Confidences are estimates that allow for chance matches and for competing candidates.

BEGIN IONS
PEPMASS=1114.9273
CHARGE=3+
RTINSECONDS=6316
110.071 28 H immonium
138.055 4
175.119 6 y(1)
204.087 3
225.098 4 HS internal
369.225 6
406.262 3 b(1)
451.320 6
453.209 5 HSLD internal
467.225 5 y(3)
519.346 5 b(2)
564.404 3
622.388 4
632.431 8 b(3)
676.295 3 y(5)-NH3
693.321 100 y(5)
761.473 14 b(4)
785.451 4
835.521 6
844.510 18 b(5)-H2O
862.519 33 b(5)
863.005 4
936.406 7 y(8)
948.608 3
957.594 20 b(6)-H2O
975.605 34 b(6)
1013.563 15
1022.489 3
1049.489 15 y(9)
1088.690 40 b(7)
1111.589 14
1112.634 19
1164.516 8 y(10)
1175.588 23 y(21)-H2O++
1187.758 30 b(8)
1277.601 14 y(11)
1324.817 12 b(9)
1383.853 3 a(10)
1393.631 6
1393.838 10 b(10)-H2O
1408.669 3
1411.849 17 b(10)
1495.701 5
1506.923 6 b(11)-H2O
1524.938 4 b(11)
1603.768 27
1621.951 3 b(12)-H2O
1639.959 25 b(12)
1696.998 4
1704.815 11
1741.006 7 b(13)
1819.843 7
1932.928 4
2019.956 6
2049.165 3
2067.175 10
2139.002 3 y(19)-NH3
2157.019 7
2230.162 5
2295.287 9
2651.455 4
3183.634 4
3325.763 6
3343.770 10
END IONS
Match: (tmtpro)-TLLETLLVHSLDTPLDIDIAGDPEYER
Reliability: 0.99
Modifications: a TMTpro tag on the N-terminus
Molecular formula: C143[13C]7H241N33[15N]2O50
Calculated monoisotopic mass: 3341.7567 Da
Bonds covered: 20 of 26
From protein: Protocadherin 1 (Pcdh1, A0A8I5XVV3)
Organism: Rattus norvegicus

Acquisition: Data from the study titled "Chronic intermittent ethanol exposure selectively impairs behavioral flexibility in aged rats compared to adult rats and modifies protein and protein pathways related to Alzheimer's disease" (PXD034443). The sample originates from Rattus norvegicus. The sample: material: hippocampus; time: aged (70 weeks old at start); tmt mix: ethanol gavage and water gavage rats; fraction: 6. The sample was digested using trypsin. Mass spectrometer used: Q Exactive HF.